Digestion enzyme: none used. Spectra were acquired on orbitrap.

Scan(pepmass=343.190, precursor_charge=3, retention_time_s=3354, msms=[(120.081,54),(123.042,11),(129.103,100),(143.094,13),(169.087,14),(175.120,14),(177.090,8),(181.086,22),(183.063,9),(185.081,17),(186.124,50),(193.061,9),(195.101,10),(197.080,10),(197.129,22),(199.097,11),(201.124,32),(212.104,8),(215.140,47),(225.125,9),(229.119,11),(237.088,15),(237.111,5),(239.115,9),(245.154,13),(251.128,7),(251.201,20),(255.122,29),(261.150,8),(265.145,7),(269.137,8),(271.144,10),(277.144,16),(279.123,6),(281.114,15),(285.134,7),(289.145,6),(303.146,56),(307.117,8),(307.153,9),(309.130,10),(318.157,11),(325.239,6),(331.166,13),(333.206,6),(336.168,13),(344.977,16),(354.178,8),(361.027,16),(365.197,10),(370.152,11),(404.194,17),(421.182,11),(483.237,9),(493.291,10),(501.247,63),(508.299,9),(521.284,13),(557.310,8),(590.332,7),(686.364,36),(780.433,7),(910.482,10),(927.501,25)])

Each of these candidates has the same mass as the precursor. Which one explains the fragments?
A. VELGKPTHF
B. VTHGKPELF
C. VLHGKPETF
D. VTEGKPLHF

Pick A, VELGKPTHF. b and y ions that find a matching peak: 6 for A, 1 for B, 0 for C and 2 for D.

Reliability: 0.99
Peaks accounted for: Imm-F = 120.081 | a_2 = 201.124 | b_2 = 229.119 | y_4(2+) = 251.128 | y_2-H2O = 285.134 | y_2 = 303.146 | internal PTH-H2O = 318.157 | internal PTH = 336.168 | y_3 = 404.194 | y_4-H2O = 483.237 | y_4 = 501.247 | y_6 = 686.364 | y_8-H2O = 910.482